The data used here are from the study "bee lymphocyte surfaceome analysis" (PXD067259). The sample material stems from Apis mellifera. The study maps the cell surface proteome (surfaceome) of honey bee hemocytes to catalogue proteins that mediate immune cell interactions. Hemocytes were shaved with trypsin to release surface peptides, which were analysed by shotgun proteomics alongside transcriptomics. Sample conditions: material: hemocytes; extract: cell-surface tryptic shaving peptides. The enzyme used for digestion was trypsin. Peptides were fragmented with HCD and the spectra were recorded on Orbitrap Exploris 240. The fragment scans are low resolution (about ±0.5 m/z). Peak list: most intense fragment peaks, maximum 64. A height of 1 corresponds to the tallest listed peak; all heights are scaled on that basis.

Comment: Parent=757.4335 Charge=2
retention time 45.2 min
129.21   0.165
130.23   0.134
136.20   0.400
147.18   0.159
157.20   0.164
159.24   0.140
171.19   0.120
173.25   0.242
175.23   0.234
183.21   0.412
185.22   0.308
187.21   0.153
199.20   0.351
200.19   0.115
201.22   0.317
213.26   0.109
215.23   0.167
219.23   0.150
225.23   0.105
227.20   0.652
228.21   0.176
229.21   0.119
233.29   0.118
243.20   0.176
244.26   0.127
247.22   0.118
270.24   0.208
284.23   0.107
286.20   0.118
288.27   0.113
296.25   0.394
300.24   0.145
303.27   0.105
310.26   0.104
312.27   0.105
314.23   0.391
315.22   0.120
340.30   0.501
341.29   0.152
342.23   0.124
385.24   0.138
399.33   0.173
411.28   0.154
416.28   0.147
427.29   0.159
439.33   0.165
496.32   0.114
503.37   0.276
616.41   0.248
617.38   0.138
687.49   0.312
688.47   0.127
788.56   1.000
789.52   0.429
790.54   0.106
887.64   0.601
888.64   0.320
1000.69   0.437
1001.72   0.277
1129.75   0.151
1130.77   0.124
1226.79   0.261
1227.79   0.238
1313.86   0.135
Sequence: VTSPELVTALSLAGR 0.99
Modifications: none; Molecular formula: C66H116N18O22; Theoretical neutral mass: 1512.8512 Da; Bond coverage: 12 of 14; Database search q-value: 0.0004; Source protein: Aconitate hydratase, mitochondrial (408446, A0A7M7R2P2); Cleavage: one end was not made by the enzyme; Order not fixed by the main ion series: V1-T2, A13-G14
Annotation: y(1)-H2O+ at 157.20, a(2)+ at 173.25, y(1)+ at 175.23, b(2)-H2O+ at 183.21, b(2)+ at 201.22, y(2)-NH3+ at 215.23, b(3)-H2O+ at 270.24, y(3)-NH3+ at 286.20, b(3)+ at 288.27, y(3)+ at 303.27, b(4)+ at 385.24, y(4)-NH3+ at 399.33, y(4)+ at 416.28, b(5)-H2O+ at 496.32, y(5)+ at 503.37, y(6)+ at 616.41, y(7)+ at 687.49, y(7)+ iso1 at 688.47, y(8)+ at 788.56, y(8)+ iso1 at 789.52, y(9)+ at 887.64, y(9)+ iso1 at 888.64, y(10)+ at 1000.69, y(10)+ iso1 at 1001.72, y(11)+ at 1129.75, y(11)+ iso1 at 1130.77, y(12)+ at 1226.79, y(12)+ iso1 at 1227.79, y(13)+ at 1313.86